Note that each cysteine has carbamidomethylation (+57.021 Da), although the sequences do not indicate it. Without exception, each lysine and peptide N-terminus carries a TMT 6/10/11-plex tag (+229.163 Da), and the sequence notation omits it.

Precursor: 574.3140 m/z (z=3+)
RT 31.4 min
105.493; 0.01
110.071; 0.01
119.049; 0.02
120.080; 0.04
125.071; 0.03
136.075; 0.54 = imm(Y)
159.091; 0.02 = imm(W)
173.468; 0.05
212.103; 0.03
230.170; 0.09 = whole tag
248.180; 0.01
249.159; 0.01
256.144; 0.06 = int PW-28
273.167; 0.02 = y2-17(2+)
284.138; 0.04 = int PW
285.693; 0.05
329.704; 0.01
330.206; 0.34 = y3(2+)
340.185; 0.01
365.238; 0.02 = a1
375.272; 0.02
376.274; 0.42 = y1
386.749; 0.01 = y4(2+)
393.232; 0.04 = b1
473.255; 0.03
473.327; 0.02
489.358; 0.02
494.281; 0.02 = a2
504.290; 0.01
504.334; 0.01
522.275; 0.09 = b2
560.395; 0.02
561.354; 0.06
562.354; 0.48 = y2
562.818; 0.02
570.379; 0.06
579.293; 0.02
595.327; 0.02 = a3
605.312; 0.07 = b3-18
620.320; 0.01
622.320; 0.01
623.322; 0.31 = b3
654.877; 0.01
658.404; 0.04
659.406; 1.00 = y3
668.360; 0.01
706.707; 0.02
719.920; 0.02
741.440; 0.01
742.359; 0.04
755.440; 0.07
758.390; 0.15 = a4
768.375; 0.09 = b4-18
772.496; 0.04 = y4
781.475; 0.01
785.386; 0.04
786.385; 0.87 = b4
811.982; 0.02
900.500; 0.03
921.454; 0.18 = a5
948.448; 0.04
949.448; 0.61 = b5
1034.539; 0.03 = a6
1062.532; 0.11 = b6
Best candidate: YETYYLPWK
Conf.: 0.99
Formula: C80[13C]8H123N13[15N]2O20 | Monoisotopic mass: 1719.9278 Da | Precursor mass error: -4.4 ppm | Explained intensity: 86% | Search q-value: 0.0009 | Stretches of unproven order: none

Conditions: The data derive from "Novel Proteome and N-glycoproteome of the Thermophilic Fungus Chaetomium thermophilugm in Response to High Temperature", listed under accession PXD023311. Organism(s): Thermochaetoides thermophila. Experimental condition: strain: CGMCC 3.17990; material: mycelium; medium: CCM medium; time: 3 days growth; temperature: 30, 50 and 55 °C mixed in one TMT set; fraction: 17. Proteins were cut into peptides with trypsin. The spectra come from Q Exactive Plus, and fragmentation was by HCD.